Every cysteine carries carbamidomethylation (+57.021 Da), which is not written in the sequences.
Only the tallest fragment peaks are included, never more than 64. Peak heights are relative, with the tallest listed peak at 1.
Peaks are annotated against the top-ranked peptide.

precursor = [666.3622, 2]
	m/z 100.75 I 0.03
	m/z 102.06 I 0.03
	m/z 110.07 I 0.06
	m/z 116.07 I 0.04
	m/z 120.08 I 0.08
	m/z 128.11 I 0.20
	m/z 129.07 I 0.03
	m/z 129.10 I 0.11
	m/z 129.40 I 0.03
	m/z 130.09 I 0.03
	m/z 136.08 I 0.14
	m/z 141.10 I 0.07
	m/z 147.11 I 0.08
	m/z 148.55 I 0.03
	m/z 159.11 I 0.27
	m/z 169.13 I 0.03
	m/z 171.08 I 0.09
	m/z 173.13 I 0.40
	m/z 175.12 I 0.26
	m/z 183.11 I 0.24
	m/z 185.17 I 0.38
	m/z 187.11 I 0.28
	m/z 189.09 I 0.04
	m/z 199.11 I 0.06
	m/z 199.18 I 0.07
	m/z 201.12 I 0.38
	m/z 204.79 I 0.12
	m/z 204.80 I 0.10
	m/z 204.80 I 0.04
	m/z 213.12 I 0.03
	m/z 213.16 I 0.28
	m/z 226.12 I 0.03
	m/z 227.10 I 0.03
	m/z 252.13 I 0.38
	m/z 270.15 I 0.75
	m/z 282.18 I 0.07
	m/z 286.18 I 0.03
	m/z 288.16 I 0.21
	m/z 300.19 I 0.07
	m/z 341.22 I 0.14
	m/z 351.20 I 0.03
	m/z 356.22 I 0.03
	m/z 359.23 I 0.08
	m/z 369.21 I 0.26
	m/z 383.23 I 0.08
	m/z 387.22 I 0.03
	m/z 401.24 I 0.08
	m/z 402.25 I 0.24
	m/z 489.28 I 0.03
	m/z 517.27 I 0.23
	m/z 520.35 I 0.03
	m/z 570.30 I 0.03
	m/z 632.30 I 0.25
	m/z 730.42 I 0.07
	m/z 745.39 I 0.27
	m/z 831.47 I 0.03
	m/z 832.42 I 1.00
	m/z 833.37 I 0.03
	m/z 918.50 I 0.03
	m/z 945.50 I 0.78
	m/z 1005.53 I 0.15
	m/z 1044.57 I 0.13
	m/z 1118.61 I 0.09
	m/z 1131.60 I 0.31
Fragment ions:
y(1)+	175.12
y(3)+	402.25
y(4)+	517.27
y(5)+	632.30
y(6)+	745.39
y(7)+	832.42
y(8)+	945.50
y(9)+	1044.57
y(10)+	1131.60
b(2)+	201.12
b(3)+	288.16
b(4)+	387.22
b(2)-H2O+	183.11
b(3)-H2O+	270.15
b(4)-H2O+	369.21
a(2)+	173.13
a(4)+	359.23
SV-CO internal	159.11
TS-H2O internal	171.08
VL-CO internal	185.17
SV internal	187.11
TS internal	189.09
VL internal	213.16
SVL-H2O internal	282.18
SVL internal	300.19
TSVL internal	401.24
Candidate peptides:
#1 VTSVLSLDDQVR (very high, 99%)
Mods: none
Chemical formula: C56H98N16O21
Calculated monoisotopic mass: 1330.7092 Da
Error: +0.5 ppm
Share of listed intensity explained: 74%
Cleavages seen: 9 of 11
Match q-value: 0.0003
Observed mass: 1330.710 Da
Stretches of unproven order: V1-T2, Q10-V11

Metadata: The protease used was trypsin. Source instrument: Q Exactive.